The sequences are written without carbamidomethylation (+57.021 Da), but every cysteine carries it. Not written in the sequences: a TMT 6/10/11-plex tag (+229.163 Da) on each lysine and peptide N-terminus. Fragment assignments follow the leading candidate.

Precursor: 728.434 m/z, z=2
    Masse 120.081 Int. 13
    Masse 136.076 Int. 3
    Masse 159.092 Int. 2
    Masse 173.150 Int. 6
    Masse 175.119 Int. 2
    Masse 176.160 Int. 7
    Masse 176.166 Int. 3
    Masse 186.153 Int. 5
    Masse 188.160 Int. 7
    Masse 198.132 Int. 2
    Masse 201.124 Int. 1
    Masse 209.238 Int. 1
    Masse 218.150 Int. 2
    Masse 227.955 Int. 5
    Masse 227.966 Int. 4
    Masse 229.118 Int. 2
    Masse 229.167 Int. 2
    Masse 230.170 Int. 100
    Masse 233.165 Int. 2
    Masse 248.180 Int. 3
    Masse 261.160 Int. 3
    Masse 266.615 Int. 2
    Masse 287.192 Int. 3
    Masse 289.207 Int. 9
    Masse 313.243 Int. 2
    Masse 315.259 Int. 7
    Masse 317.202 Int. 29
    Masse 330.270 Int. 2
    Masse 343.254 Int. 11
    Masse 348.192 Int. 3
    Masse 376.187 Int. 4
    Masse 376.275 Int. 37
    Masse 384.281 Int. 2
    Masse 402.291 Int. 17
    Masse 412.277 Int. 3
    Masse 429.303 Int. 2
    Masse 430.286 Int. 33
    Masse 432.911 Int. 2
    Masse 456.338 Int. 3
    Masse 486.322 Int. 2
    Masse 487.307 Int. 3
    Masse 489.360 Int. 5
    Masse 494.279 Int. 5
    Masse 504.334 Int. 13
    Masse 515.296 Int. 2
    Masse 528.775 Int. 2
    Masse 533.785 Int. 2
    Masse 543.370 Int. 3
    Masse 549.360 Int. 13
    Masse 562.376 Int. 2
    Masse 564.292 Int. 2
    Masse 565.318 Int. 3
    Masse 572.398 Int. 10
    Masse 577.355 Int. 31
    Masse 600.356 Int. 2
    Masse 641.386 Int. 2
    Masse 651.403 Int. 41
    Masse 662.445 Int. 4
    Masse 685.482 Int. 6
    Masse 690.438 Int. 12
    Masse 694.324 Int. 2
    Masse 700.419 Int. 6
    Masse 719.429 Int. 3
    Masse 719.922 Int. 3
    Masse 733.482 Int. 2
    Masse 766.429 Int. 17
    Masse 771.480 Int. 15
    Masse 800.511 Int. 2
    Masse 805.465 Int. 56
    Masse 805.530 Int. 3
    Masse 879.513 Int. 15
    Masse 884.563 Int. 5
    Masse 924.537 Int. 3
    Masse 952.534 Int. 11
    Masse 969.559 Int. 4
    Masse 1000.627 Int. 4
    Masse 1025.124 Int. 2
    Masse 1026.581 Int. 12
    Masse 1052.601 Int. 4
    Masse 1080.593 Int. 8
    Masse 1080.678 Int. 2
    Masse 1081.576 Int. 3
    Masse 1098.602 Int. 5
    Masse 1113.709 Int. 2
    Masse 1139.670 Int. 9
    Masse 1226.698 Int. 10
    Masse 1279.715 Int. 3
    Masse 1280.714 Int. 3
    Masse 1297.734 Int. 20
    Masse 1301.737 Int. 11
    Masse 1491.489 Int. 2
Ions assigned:
376.275 y1 +K
504.334 y2 +Q
651.403 y3 +F
766.429 y4 +D
879.513 y5 +L
1026.581 y6 +F
1139.670 y7 +L
317.202 b1 +S
430.286 b2 +L
577.355 b3 +F
690.438 b4 +L
805.465 b5 +D
952.534 b6 +F
1080.593 b7 +Q
486.322 y2-H2O
487.307 y2-NH3
412.277 b2-H2O
289.207 a1
402.291 a2
549.360 a3
662.445 a4
924.537 a6
1052.601 a7
719.429 parent-H2O^2
719.922 parent-NH3^2
201.124 int. LD-CO
229.118 int. LD
233.165 int. LF-CO
261.160 int. LF
376.187 int. FLD
120.081 F immonium
230.170 tag ion
Rank 1: SLFLDFQK
Est. probability: 0.99
Cleavages seen: 7 of 7
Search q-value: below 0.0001
Species: Drosophila melanogaster
Observed mass: 1454.853 Da

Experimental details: Source species: Drosophila melanogaster. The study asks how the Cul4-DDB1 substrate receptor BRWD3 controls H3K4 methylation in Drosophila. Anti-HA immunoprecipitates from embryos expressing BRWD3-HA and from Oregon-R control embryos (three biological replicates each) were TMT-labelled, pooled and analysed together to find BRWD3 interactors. The sample: material: embryos; time: 18-24 h after egg laying; extract: anti-HA immunoprecipitation; mixed conditions: BRWD3-HA IP and Oregon-R control IP, 3 replicates each. Digest: trypsin. Fragment spectra were generated by HCD and measured on Orbitrap Fusion.